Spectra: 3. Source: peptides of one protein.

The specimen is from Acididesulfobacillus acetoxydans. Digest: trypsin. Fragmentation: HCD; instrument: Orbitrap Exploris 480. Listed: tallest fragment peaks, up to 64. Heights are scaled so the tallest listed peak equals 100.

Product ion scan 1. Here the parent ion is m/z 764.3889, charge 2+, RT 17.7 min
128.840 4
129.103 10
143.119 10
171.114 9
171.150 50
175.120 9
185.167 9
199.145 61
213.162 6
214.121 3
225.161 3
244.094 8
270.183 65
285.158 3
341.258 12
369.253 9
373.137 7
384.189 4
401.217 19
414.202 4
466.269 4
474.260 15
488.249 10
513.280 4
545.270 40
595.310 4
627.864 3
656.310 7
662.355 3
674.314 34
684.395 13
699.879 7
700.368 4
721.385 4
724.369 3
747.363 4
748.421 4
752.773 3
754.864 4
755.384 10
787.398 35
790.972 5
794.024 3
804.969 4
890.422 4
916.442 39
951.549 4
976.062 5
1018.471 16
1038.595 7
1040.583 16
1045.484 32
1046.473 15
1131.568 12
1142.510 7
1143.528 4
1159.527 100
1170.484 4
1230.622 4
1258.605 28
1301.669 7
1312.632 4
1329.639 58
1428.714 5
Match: VVAVNEELEGSPER
ID confidence: 0.99
Peak labels: 1159.53 = y10, 270.18 = b3, 199.15 = b2, 1329.64 = y12, 171.15 = a2, 545.27 = y5, 916.44 = y8, 787.40 = y7, 674.31 = y6, 1045.48 = y9, 1258.61 = y11, 401.22 = y3, 341.26 = a4, 755.38 = precursor-H2O 2+, 488.25 = y4, 143.12 = VA-CO internal, 171.11 = VA internal, 175.12 = y1, 369.25 = b4, 244.09 = NE internal, 373.14 = NEE internal, 1142.51 = y10-NH3, 656.31 = y6-H2O, 1428.71 = y13, 466.27 = b5-NH3, 384.19 = y3-NH3, 414.20 = AVNE internal, 595.31 = b6-NH3, 285.16 = AVN internal, 214.12 = VN internal

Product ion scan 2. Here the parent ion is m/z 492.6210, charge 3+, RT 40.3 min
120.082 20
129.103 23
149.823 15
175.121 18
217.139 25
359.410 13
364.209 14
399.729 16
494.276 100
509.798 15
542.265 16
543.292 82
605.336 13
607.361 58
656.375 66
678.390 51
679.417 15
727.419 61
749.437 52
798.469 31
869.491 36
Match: RSALDLAAALFTAR
ID confidence: 0.99
Peak labels: 494.28 = y4, 543.29 = b5, 656.38 = b6, 727.42 = b7, 607.36 = y5, 749.44 = y7, 678.39 = y6, 869.49 = b9, 120.08 = immonium F, 175.12 = y1, 399.73 = b8 2+, 364.21 = b7 2+

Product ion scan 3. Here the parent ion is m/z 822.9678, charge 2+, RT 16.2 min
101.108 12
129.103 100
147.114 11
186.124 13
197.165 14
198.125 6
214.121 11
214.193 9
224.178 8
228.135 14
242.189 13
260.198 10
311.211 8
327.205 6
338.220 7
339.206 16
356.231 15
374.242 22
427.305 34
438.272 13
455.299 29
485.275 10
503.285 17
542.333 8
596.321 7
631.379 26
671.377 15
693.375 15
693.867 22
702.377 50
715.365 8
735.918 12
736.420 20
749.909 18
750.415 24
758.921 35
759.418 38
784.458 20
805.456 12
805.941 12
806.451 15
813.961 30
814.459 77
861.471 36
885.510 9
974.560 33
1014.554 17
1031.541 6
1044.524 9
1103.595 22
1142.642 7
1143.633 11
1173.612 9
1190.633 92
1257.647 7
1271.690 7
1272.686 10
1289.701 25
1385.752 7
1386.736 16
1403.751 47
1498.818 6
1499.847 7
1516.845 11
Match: KINVSELTEKENLK
ID confidence: 0.99
Peak labels: 129.10 = y1-H2O, 1190.63 = y10, 814.46 = precursor-NH3 2+, 702.38 = y12 2+, 1403.75 = y12, 759.42 = y13 2+ isotope, 861.47 = y7, 758.92 = y13 2+, 427.31 = a4, 974.56 = y8, 813.96 = precursor-H2O 2+, 455.30 = b4, 631.38 = y5, 1289.70 = y11, 750.42 = b13 2+ isotope, 1103.60 = y9, 374.24 = y3, 693.87 = y12-NH3 2+, 784.46 = b7, 749.91 = b13 2+, 1014.55 = b9, 503.29 = y4, 339.21 = b3-NH3, 671.38 = b6, 356.23 = b3, 693.38 = b12 2+, 228.14 = IN internal, 242.19 = b2, 438.27 = b4-NH3, 186.12 = NV-CO internal, 101.11 = a1, 1516.85 = y13, 214.12 = NV internal, 147.11 = y1, 1272.69 = y11-NH3, 260.20 = y2, 485.28 = y4-H2O, 214.19 = a2, 1173.61 = y10-NH3, 885.51 = b8, 224.18 = b2-H2O, 542.33 = b5, 1142.64 = b10, 1271.69 = b11, 338.22 = b3-H2O, 327.21 = INV internal, 1498.82 = b13

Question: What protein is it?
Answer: DGC (DEACI_1462, A0A8S0WYJ3).

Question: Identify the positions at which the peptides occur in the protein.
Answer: KINVSELTEKENLK (83-96), RSALDLAAALFTAR (113-126), VVAVNEELEGSPER (241-254).

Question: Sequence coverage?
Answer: 42 of 299 residues covered (14%).